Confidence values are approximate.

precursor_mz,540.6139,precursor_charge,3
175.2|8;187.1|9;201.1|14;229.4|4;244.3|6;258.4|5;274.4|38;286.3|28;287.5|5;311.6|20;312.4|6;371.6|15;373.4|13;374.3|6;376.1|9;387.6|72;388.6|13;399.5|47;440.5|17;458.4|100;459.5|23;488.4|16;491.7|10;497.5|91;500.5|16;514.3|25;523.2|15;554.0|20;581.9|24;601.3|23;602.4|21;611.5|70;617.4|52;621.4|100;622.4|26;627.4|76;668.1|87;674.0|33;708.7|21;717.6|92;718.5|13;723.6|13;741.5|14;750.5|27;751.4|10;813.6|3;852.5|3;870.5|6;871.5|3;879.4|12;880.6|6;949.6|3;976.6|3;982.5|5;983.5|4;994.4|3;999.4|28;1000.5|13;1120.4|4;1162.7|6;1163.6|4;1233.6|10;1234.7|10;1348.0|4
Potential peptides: {"GEVLDLNEEYALVR": 0.99}
Modified residues: none; Molecular formula: C71H114N18O25; Calculated mass: 1618.8203 Da; Mass error: -0.2 ppm; Share of listed intensity explained: 88%; Bonds covered: 12 of 13; Observed mass: 1618.820 Da; Order not fixed by the main ion series: G1-E2
Identified fragments: y1 = 175.2 | b2 = 187.1 | a3 = 258.4 | y2 = 274.4 | b3 = 286.3 | b7^2+ = 371.6 | y3 = 387.6 | y3 isotope = 388.6 | b4 = 399.5 | y7^2+ = 440.5 | y4 = 458.4 | y4 isotope = 459.5 | y8-18^2+ = 488.4 | y8^2+ = 497.5 | b9^2+ = 500.5 | b5 = 514.3 | y9^2+ = 554.0 | b10^2+ = 581.9 | y10^2+ = 611.5 | b11^2+ = 617.4 | y5 = 621.4 | y5 isotope = 622.4 | b6 = 627.4 | y11^2+ = 668.1 | b12^2+ = 674.0 | y12-18^2+ = 708.7 | y12^2+ = 717.6 | b13^2+ = 723.6 | b7 = 741.5 | y6 = 750.5 | y6 isotope = 751.4 | b8-18 = 852.5 | b8 = 870.5 | b8 isotope = 871.5 | y7 = 879.4 | y7 isotope = 880.6 | y8-17 = 976.6 | b9-17 = 982.5 | b9-17 isotope = 983.5 | b9 = 999.4 | b9 isotope = 1000.5 | b10 = 1162.7 | b10 isotope = 1163.6 | b11 = 1233.6 | b11 isotope = 1234.7

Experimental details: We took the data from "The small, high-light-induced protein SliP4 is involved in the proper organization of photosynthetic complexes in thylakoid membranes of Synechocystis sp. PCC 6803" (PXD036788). In terms of species, the sample is from Synechocystis sp. PCC 6803. Proteins were digested with trypsin. Acquired on LTQ Orbitrap Velos. Fragment tolerance: 0.5 m/z.